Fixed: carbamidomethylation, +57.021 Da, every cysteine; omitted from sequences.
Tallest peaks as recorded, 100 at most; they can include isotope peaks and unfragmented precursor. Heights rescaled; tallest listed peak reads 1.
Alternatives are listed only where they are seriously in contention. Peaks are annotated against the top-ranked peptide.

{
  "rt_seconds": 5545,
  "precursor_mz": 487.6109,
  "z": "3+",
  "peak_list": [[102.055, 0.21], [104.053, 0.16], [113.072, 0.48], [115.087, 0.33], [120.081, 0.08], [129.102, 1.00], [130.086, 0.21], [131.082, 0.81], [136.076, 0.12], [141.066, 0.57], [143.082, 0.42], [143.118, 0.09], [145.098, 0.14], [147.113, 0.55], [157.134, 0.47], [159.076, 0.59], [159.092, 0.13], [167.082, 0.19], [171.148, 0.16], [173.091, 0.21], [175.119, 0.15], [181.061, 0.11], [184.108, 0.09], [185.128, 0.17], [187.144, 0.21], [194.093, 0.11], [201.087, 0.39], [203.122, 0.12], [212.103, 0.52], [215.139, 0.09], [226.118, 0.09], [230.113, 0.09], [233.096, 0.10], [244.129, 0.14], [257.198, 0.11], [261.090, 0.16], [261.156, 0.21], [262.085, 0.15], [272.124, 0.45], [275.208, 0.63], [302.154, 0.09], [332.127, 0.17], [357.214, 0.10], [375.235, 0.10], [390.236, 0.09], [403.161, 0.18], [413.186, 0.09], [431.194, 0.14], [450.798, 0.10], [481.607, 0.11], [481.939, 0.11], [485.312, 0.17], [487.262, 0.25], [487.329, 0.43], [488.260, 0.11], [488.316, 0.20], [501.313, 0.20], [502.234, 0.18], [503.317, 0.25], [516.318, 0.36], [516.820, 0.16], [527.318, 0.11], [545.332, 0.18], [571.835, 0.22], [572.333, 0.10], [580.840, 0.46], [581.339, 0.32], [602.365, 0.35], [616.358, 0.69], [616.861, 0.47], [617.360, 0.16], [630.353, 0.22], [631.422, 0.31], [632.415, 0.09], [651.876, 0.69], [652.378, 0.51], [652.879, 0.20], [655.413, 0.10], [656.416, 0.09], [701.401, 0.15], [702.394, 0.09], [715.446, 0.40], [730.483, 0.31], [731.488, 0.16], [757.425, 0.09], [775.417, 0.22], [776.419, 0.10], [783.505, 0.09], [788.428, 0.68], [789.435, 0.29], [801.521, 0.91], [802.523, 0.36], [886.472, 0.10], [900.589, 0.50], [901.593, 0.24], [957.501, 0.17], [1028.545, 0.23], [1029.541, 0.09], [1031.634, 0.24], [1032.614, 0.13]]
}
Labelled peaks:
* 147.113 = y1
* 275.208 = y2
* 390.236 = y3
* 503.317 = y4
* 730.483 = y6
* 801.521 = y7
* 900.589 = y8
* 450.798 = y8²⁺
* 1031.634 = y9
* 516.318 = y9²⁺
* 580.840 = y10²⁺
* 616.358 = y11²⁺
* 651.876 = y12²⁺
* 702.394 = y13²⁺
* 159.076 = b2
* 230.113 = b3
* 129.102 = y1-H2O
* 130.086 = y1-NH3
* 257.198 = y2-H2O
* 485.312 = y4-H2O
* 783.505 = y7-H2O
* 571.835 = y10-H2O²⁺
* 141.066 = b2-H2O
* 212.103 = b3-H2O
* 131.082 = a2
* 481.607 = p-H2O³⁺
* 481.939 = p-NH3³⁺
* 115.087 = internal-AA-CO
* 143.082 = internal-AA
* 145.098 = internal-TA-CO
* 173.091 = internal-TA
* 201.087 = internal-AE
* 233.096 = internal-EM-CO
* 244.129 = internal-DK
* 261.090 = internal-EM
* 272.124 = internal-AAE
* 302.154 = internal-MVA
* 332.127 = internal-AEM
* 357.214 = internal-KLD
* 431.194 = internal-AEMV
* 102.055 = immonium E
* 104.053 = immonium M
* 516.820 = y9²⁺ iso1
* 572.333 = y10-H2O²⁺ iso1
* 581.339 = y10²⁺ iso1
* 616.861 = y11²⁺ iso1
* 617.360 = y11²⁺ iso2
* 652.378 = y12²⁺ iso1
* 652.879 = y12²⁺ iso2
* 731.488 = y6 iso1
* 802.523 = y7 iso1
* 901.593 = y8 iso1
Matches:
- GTAAEMVAVKLDKK - near certain, 99%
Mods: none | Molecular formula: C63H113N17O20S | Calculated mass: 1459.8069 Da | Intensity explained: 64% | Cleavages seen: 12 of 13 | Source protein: Sec1 family domain-containing protein 1 (SCFD1, Q8WVM8) | Measured neutral mass: 1459.811 Da | Order taken from the database: V9-K10

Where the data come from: The sample comes from Homo sapiens. HLA class I peptidomes were profiled by immunoprecipitation and LC-MS/MS across several cancer cell lines and primary fibroblasts to examine how protein abundance and turnover shape antigen presentation. Peptides from multiple allelic binding specificities were identified, and binding motifs were determined. The sample: strain: HCC1937; material: cells; extract: HLA class I bound peptides (immunoprecipitation); method: Q Exactive. MS/MS fragmentation: HCD.